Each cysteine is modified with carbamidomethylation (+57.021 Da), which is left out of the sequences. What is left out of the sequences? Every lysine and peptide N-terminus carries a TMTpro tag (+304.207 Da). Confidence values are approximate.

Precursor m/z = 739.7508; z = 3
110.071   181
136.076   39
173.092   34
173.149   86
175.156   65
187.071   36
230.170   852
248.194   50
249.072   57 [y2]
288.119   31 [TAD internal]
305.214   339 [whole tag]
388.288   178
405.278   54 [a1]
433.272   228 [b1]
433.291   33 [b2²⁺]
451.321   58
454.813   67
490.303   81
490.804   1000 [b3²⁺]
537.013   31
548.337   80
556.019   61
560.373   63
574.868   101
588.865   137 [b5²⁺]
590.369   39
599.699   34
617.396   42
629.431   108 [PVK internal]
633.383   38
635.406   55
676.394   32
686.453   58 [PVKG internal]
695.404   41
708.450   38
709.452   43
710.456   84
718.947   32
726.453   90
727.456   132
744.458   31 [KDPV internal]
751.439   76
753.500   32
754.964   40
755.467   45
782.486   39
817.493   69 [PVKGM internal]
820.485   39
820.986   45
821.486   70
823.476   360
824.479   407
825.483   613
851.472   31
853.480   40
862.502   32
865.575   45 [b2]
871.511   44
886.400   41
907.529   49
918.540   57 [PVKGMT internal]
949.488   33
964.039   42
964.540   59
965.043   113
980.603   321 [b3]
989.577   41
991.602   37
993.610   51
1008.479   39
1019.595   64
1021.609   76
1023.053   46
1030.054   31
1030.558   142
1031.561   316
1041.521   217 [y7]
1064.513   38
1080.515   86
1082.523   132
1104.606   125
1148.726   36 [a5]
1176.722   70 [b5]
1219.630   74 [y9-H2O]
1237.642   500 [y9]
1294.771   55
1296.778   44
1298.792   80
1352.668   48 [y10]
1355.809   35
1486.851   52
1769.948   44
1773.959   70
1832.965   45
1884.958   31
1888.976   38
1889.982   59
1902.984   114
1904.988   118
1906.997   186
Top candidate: QKDPVKGMTADD
Confidence in the match: fairly high
Mods: only the fixed ones | Chemical formula: C77[13C]21H164N18[15N]6O30S | Error: +0.6 ppm | Intensity explained: 33% | Backbone bonds with an ion: 5 of 11 | Protein match: Phosphatidylinositol transfer protein alpha isoform (PITPNA, Q00169) | Position in protein: 259-270 | Protein's organism: Homo sapiens

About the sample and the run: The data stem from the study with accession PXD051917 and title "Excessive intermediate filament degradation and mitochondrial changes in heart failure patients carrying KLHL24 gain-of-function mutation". Origin (species): Homo sapiens. The peptides come from proteins digested with trypsin. Measured on Orbitrap Exploris 480 (HCD).